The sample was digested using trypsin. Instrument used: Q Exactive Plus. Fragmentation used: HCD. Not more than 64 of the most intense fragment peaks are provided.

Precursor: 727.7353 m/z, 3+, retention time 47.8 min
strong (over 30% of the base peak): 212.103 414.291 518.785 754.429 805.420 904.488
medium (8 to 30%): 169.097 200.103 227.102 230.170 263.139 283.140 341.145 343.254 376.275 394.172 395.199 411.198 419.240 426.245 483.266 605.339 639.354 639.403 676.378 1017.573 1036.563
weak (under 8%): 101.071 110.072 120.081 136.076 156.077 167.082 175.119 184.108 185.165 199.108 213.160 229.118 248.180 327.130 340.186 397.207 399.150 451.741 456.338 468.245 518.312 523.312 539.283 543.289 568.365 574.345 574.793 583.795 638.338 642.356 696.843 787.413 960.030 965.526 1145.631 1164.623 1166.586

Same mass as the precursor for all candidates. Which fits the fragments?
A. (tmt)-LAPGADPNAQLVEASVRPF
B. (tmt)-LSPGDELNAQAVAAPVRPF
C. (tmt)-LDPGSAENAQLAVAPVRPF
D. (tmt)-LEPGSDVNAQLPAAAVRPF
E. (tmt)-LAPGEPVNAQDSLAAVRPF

Pick A, (tmt)-LAPGADPNAQLVEASVRPF.

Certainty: secure
Interpreted peaks: {"y2+": 263.14, "y3+": 419.24, "y4+": 518.31, "y5+": 605.34, "y6+": 676.38, "y7+": 805.42, "y8+": 904.49, "y9+": 1017.57, "y10+": 1145.63, "b1+": 343.25, "b2+": 414.29, "b4+": 568.37, "b5+": 639.40, "b6+": 754.43, "b8+": 965.53, "b9+": 1036.56, "b10+": 1164.62, "b17++": 960.03, "y7-H2O+": 787.41, "int AP": 169.10, "int PN-CO": 184.11, "int LV-CO": 185.17, "int AQ": 200.10, "int PN": 212.10, "int LV": 213.16, "int VE": 229.12, "int PNA": 283.14, "int DPN": 327.13, "int PGAD": 341.15, "int PNAQ": 411.20, "imm. Q": 101.07, "imm. F": 120.08, "tag ion": 230.17}